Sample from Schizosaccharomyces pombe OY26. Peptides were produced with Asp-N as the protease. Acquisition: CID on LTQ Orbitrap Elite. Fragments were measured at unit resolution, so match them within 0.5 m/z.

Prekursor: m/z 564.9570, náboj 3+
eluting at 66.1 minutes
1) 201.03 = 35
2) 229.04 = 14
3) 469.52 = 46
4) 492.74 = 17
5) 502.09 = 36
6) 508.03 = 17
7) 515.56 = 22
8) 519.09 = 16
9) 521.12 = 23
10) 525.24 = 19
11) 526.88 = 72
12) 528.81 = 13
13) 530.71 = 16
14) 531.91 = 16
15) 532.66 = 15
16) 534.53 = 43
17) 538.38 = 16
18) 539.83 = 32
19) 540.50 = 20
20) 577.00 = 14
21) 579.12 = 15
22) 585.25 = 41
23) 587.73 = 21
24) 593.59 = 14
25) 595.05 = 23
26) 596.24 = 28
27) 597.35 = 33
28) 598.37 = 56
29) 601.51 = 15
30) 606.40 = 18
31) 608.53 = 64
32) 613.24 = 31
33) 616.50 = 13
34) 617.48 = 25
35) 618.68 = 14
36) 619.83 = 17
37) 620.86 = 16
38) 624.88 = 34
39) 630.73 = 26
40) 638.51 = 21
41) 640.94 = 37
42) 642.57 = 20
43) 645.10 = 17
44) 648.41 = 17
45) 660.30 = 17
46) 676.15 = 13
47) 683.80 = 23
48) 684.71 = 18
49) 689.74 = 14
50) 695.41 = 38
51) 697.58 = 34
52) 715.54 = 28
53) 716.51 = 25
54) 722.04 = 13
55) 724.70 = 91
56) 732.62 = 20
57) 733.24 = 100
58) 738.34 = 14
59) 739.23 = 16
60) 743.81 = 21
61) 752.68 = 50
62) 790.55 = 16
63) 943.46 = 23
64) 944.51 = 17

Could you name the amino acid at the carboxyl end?
G (glycine).

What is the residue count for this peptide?
15 residues long.

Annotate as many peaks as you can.
y6+ = 613.24 | y12++ = 697.58 | y13++ +A = 733.24 | y14+++ +I = 526.88 | b2+ +DI = 229.04 | b8+ = 943.46 | b12++ = 683.80 | b13++ +H = 752.68 | b13+++ = 502.09 | y5-NH3+ = 525.24 | y6-NH3+ = 596.24 | a2+ = 201.03 | b8+ 13C = 944.51

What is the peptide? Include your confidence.
DIAFRILNHATNHNG (very high)

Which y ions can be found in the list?
y6, y12, y13 and y14.

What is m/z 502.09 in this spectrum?
The ion at m/z 502.09 is b13+++, corresponding to the first 13 residues (DIAFRILNHATNH), charge 3+.

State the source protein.
2-methoxy-6-polyprenyl-1,4-benzoquinol methylase, mitochondrial (coq5, P87230), residues 119 to 133.

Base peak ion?
That peak, m/z 733.24, is y13++: the last 13 residues (AFRILNHATNHNG), charge 2+.